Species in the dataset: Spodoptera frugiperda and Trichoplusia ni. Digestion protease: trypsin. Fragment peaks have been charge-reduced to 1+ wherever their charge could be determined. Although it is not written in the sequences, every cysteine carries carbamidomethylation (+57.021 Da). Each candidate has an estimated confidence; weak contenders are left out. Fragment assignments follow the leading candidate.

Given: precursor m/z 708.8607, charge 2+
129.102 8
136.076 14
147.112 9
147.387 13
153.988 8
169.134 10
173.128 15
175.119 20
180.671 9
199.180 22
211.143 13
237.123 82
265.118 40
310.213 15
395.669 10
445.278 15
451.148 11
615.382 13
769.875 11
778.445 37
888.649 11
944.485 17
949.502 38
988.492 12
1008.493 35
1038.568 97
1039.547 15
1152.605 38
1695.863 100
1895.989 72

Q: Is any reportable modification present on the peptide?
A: None to report.

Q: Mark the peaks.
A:
y1 147.112
y4 445.278
y6 615.382
y7 778.445
y9 1038.568
y10 1152.605
b2 265.118
y1-H2O 129.102
a2 237.123
imm(Y) 136.076

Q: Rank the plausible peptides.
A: TYNPYYAVLGQK, 0.99

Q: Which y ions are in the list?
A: y1, y4, y6, y7, y9 and y10.

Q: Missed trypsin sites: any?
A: No missed cleavages.

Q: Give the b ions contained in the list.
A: b2.